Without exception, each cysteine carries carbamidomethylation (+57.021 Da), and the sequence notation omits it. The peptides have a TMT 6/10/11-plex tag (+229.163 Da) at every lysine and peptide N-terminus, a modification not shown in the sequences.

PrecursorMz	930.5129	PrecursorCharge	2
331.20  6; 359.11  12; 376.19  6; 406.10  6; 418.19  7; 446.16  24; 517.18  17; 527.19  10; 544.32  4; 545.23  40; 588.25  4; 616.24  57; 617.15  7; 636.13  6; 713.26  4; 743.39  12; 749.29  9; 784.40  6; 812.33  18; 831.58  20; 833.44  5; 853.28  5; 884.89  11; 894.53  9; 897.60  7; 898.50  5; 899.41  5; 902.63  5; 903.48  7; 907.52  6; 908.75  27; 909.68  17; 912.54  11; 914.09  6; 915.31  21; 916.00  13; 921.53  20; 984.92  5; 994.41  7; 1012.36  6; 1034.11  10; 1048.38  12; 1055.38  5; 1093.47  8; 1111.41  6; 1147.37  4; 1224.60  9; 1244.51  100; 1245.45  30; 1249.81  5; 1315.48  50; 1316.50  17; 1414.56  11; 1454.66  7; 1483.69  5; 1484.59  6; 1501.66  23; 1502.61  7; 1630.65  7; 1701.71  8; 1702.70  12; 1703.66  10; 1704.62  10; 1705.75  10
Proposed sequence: ESVAPVLSVLTECAR 99%
Bond coverage: 10 of 14 | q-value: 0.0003 | From protein: Chaperone Ric-8A (RIC8A, Q9NPQ8) | Location: 329-343 | Species: Homo sapiens
Peak labels:
331.20  6 a1; 359.11  12 b1; 376.19  6 ?; 406.10  6 y3; 418.19  7 a2; 446.16  24 b2; 517.18  17 a3; 527.19  10 b3-18; 544.32  4 ?; 545.23  40 b3; 588.25  4 a4; 616.24  57 b4; 617.15  7 b4+i; 636.13  6 y5; 713.26  4 b5; 743.39  12 ?; 749.29  9 y6; 784.40  6 a6; 812.33  18 b6; 831.58  20 ?; 833.44  5 ?; 853.28  5 ?; 884.89  11 ?; 894.53  9 ?; 897.60  7 ?; 898.50  5 ?; 899.41  5 ?; 902.63  5 ?; 903.48  7 ?; 907.52  6 b7-18; 908.75  27 ?; 909.68  17 ?; 912.54  11 ?; 914.09  6 ?; 915.31  21 ?; 916.00  13 ?; 921.53  20 parent-18^2; 984.92  5 ?; 994.41  7 b8-18; 1012.36  6 b8; 1034.11  10 ?; 1048.38  12 y9; 1055.38  5 ?; 1093.47  8 b9-18; 1111.41  6 b9; 1147.37  4 y10; 1224.60  9 b10; 1244.51  100 y11; 1245.45  30 y11+i; 1249.81  5 ?; 1315.48  50 y12; 1316.50  17 y12+i; 1414.56  11 y13; 1454.66  7 b12; 1483.69  5 y14-18; 1484.59  6 y14-17; 1501.66  23 y14; 1502.61  7 y14+i; 1630.65  7 ?; 1701.71  8 ?; 1702.70  12 ?; 1703.66  10 ?; 1704.62  10 ?; 1705.75  10 ?

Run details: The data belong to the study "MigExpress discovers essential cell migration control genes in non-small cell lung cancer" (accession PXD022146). The sample was taken from Homo sapiens. Conditions of this sample: material: cultured cells (cell lysate); medium: RPMI with 10% FBS. The digestion used trypsin. Precursors were fragmented using CID; instrument: Orbitrap Fusion Lumos. Fragment masses are of low resolution, good to about 0.5 m/z.